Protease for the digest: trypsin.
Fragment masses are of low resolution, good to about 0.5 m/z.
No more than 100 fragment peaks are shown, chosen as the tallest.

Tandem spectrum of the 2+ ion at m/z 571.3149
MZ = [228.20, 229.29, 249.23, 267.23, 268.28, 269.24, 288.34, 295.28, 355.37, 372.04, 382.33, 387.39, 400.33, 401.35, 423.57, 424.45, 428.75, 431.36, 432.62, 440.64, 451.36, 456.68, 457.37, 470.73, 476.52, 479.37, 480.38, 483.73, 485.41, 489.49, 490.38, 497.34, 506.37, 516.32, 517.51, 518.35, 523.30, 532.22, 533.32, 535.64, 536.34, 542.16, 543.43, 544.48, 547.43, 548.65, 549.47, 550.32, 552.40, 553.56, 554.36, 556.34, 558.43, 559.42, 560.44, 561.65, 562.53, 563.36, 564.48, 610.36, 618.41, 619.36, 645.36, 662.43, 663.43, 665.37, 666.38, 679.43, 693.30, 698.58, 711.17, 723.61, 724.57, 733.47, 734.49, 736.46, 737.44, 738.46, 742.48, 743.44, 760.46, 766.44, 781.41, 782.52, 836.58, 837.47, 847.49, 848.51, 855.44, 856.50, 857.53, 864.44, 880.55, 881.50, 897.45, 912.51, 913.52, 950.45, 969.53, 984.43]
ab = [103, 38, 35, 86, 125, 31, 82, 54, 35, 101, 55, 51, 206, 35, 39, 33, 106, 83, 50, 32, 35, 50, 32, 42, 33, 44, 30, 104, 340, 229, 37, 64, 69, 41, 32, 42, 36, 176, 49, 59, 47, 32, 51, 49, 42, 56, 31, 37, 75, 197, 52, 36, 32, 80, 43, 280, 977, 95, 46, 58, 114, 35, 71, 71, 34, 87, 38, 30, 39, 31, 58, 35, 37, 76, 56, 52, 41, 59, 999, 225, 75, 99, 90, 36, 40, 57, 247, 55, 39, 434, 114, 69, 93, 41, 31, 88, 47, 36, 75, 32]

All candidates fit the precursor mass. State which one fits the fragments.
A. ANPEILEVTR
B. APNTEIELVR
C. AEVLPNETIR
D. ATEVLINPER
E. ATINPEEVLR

E
In terms of matched b and y ions, the counts are 1 for A, 3 for B, 3 for C, 4 for D and 13 for E.

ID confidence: 0.99
Annotated peaks: 742.48 [y6] | 562.53 [parent-H2O++] | 856.50 [y7] | 485.41 [y8++] | 743.44 [y6 isotope] | 400.33 [b4] | 268.28 [b3-H2O] | 857.53 [y7 isotope] | 428.75 [y7++] | 288.34 [y2] | 969.53 [y8] | 645.36 [y5] | 497.34 [b5] | 738.46 [b7-NH3] | 837.47 [b8-NH3] | 382.33 [b4-H2O] | 387.39 [y3] | 479.37 [b5-H2O] | 516.32 [y4] | 401.35 [b4 isotope]